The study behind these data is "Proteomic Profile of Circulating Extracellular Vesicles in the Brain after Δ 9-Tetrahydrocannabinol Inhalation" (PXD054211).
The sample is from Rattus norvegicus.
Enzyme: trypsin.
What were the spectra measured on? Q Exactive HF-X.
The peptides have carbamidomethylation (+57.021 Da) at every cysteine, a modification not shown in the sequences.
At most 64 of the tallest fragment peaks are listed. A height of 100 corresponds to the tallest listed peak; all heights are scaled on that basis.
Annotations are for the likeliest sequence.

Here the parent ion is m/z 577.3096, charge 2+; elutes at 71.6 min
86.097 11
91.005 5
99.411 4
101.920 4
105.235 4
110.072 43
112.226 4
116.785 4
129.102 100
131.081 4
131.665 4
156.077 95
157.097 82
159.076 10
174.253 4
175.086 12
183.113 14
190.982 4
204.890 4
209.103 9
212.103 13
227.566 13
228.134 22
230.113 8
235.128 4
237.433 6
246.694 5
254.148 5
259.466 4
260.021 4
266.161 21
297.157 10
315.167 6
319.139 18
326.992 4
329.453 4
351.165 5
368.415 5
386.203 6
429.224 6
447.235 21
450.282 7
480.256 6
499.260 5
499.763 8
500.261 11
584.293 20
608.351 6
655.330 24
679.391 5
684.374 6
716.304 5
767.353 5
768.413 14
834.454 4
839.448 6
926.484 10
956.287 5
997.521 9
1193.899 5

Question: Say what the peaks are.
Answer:
  156.077 y1 +H
  319.139 y2 +Y
  447.235 y3 +K
  584.293 y4 +H
  655.330 y5 +A
  768.413 y6 +L
  839.448 y7 +A
  926.484 y8 +S
  997.521 y9 +A
  499.260 y9(2+)
  157.097 b2 +GV
  228.134 b3 +A
  315.167 b4 +S
  386.203 b5 +A
  429.224 y3-18
  297.157 b4-18
  129.102 a2
  131.081 int. AS-28
  159.076 int. AS
  209.103 int. AH
  212.103 int. ASA-18
  230.113 int. ASA
  266.161 int. HK
  450.282 int. LAHK
  500.261 int. AHKY
  86.097 imm L/I
  110.072 imm H

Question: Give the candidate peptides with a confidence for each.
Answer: GVASALAHKYH
Chance of being right: 0.99
Next best: -

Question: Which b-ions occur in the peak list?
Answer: b2, b3, b4 and b5.

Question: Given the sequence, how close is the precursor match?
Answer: The calculated m/z equals 577.3093; accordingly, the error equals +0.6 ppm.

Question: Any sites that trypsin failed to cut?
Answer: 1; cleavage was missed after K9.